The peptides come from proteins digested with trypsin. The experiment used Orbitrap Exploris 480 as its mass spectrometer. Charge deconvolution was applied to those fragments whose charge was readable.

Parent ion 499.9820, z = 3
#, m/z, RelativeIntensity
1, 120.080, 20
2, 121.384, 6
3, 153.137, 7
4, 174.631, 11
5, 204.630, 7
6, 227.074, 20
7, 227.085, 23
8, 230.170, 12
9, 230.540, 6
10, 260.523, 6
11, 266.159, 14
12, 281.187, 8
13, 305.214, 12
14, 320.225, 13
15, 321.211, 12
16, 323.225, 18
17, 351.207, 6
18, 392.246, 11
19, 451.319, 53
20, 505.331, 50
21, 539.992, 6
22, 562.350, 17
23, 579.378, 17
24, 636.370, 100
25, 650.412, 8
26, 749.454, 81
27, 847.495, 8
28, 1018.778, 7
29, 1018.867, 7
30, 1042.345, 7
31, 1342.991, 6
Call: [+304.2071]-SIMLVAQK[+304.2071] (prob. 99%)
Theoretical neutral mass: 1496.9246 Da; Precursor mass error: -0.3 ppm; Explained intensity: 60%; Bonds covered: 7 of 7; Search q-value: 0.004
Fragment assignments:
m/z 636.370: b3
m/z 749.454: b4
m/z 451.319: y1
m/z 505.331: b2
m/z 579.378: y2
m/z 562.350: y2-NH3
m/z 305.214: cleaved tag
m/z 392.246: b1
m/z 650.412: y3